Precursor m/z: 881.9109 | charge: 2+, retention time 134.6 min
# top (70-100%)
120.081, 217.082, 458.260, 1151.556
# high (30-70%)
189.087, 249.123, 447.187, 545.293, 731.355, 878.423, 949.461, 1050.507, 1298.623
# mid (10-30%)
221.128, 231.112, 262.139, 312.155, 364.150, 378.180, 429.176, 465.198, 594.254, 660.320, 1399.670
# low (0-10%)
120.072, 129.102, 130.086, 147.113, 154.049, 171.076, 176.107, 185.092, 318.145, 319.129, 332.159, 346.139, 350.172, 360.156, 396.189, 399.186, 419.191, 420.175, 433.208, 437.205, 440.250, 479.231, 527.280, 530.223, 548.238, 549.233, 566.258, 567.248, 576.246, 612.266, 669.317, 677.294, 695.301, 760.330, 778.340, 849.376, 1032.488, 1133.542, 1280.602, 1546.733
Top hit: SEFTFTTAFADSPVDK
Confidence: 99%
PTMs: none
Chemical formula: C80H115N17O28
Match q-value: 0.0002
Order not shown by the fragments: S1-E2, P13-V14
Annotated peaks: 120.081 imm. F; 129.102 y1-18; 130.086 y1-17; 147.113 y1; 185.092 internal SP; 189.087 a2; 217.082 b2; 221.128 internal FT-28; 231.112 internal FT-18; 249.123 internal FT; 262.139 y2; 312.155 internal PVD; 332.159 internal TFT-18; 346.139 b3-18; 350.172 internal TFT; 364.150 b3; 378.180 internal FTF-18; 396.189 internal FTF; 399.186 internal DSPV; 437.205 a4; 440.250 y4-18; 447.187 b4-18; 458.260 y4; 465.198 b4; 527.280 y5-18; 545.293 y5; 594.254 b5-18; 612.266 b5; 660.320 y6; 695.301 b6-18; 731.355 y7; 878.423 y8; 949.461 y9; 1050.507 y10; 1133.542 y11-18; 1151.556 y11; 1280.602 y12-18; 1298.623 y12; 1399.670 y13; 1546.733 y14

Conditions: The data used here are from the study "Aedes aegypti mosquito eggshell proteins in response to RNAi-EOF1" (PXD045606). The sample derives from Aedes aegypti aegypti. Peptides were generated by digestion with trypsin. Instrument: Q Exactive Plus.